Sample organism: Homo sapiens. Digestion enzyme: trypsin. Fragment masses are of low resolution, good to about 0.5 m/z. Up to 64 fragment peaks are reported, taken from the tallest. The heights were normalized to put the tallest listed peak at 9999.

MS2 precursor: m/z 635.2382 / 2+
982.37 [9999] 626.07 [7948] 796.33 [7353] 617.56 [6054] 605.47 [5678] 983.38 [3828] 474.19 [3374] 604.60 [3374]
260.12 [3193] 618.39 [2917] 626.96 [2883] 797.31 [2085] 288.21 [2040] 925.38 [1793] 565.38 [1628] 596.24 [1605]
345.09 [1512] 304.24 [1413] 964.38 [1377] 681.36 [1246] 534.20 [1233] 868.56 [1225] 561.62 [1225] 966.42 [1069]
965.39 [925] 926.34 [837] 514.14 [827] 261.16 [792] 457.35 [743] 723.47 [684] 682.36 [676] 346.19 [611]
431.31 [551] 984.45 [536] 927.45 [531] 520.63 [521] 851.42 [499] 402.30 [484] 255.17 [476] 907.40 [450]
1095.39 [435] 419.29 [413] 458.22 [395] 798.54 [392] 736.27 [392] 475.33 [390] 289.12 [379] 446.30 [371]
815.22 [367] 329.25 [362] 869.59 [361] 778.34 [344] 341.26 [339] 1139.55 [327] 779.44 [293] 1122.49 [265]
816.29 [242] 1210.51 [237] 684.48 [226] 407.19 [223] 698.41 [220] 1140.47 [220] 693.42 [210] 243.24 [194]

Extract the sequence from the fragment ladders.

The neutral mass is 1268.462 Da for the 2+ precursor at m/z 635.2382.

Reading the y ions from the C-terminus, with water plus a proton (19.018) as the start:
y2 304.24: +285.22 = a gap that fits E + R, or V + W (order open)
y3 419.29: +115.05 = D
y4 534.20: +114.91 = D
y5 681.36: +147.16 = maybe F, or M(+15.99)
y6 796.33: +114.97 = D
y7 925.38: +129.05 = E
y8 982.37: +56.99 = G
From the last y ion up to MH+: 287.10 = a gap that fits M + R, or T + W (order open)

b series read N-terminus first; origin at a proton (1.007):
b2 288.21: +287.20 = a gap that fits M + R, or T + W (order open)
b3 345.09: +56.88 = G
b4 474.19: +129.10 = E
b6 736.27: +262.08 = a gap that fits D + F, or D + M(+15.99), or M + M, or V + Y (order open)
b7 851.42: +115.15 = D
b8 966.42: +115.00 = D
b9 1095.39: +128.97 = E
Remaining mass between the last b ion and MH+ - H2O: 156.07 = R

That gives [287.20]GED[147.16]DDER; these steps do not settle the rest.

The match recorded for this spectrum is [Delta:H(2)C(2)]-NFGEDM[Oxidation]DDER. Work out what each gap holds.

The gap of 287.20 is [Delta:H(2)C(2)]-NF, calculated 287.127.
The gap of 147.16 is M[Oxidation], calculated 147.035.
Peptide mass: 1268.462 Da (calculated).

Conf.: fairly confident, 90%
Annotated peaks:
260.12 a2
288.21 b2
304.24 y2
341.26 y5^2+
345.09 b3
402.30 y3-NH3
419.29 y3
446.30 a4
457.35 b4-NH3
474.19 b4
475.33 b4 M+1
534.20 y4
565.38 y9^2+
626.07 precursor-H2O^2+
681.36 y5
682.36 y5 M+1
736.27 b6
778.34 y6-H2O
796.33 y6
797.31 y6 M+1
851.42 b7
907.40 y7-H2O
925.38 y7
926.34 y7 M+1
964.38 y8-H2O
966.42 b8
982.37 y8
983.38 y8 M+1
1095.39 b9